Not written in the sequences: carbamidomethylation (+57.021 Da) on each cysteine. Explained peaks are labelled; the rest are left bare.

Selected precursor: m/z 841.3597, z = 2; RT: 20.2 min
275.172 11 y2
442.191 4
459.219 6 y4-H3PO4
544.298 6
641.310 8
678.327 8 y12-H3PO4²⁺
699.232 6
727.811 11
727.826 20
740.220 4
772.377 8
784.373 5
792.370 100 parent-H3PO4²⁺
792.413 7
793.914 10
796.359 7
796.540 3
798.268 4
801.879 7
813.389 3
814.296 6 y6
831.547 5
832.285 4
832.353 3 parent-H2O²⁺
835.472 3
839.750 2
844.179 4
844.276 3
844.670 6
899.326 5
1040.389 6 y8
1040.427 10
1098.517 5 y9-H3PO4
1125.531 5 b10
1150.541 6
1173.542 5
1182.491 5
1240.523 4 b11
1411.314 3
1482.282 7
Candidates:
1) (ac)-ADSGLREPQEDS(ph)QK: near certain
Modified residues: acetylation on the N-terminus and phosphorylation on S12
Calculated mass: 1680.6992 Da
Share of listed intensity explained: 46%
Cleavages seen: 5 of 13
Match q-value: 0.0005
Organism: Homo sapiens
Precursor neutral mass: 1680.705 Da
Residues whose order the peaks leave open: A1-R6, E7-P8, Q9-E10, Q13-K14

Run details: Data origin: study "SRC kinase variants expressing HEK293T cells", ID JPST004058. Organism: Homo sapiens. Sample details: strain: HEK293T; material: cell lysate; extract: TiO2 phosphopeptide enrichment. Enzyme used for proteolysis: trypsin.